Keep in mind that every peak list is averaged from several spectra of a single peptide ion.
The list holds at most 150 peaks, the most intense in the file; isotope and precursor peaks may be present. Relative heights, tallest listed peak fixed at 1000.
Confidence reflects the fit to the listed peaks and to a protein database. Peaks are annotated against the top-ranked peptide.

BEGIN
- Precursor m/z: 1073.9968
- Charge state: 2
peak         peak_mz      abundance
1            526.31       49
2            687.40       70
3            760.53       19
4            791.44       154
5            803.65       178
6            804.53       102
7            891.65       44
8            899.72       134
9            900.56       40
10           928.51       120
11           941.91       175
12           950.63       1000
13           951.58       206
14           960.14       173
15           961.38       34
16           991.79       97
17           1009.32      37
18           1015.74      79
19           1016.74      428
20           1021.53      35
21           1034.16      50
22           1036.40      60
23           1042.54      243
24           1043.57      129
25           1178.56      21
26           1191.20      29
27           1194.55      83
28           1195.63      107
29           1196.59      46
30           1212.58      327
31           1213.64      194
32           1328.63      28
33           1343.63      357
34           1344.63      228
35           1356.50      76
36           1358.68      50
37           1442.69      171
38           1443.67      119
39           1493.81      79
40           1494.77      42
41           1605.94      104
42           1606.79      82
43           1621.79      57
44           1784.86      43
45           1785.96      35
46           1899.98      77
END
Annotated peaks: 950.63 (b16²⁺), 1016.74 (y17²⁺), 1343.63 (y11), 1212.58 (y10), 1042.54 (y8), 1344.63 (y11 13C), 1213.64 (y10 13C), 803.65 (y13²⁺), 1442.69 (y12), 791.44 (y6), 899.72 (y15-H2O²⁺), 1043.57 (y8 13C), 928.51 (y7), 1443.67 (y12 13C), 1195.63 (y10-NH3), 1605.94 (y13), 1194.55 (y10-H2O), 1606.79 (y13 13C), 1493.81 (b13), 1356.50 (b12), 687.40 (b6-H2O), 1621.79 (b14), 526.31 (y4), 1196.59 (y10-NH3 13C), 1784.86 (b15), 1494.77 (b13 13C), 1785.96 (b15 13C), 1328.63 (a12)
Leading candidate: DDTPIYVMGINHHQYDTK 99%
Modified residues: none
Monoisotopic mass: 2145.9790 Da
Matched intensity: 78%
Bond coverage: 12 of 17
Residues the ladder does not order: D2-I5, G9-I10, T17-K18

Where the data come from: Sampled organism(s): Plasmodium falciparum. Fragmentation was done with CID. Low-resolution MS/MS; allow 0.5 m/z on fragment masses.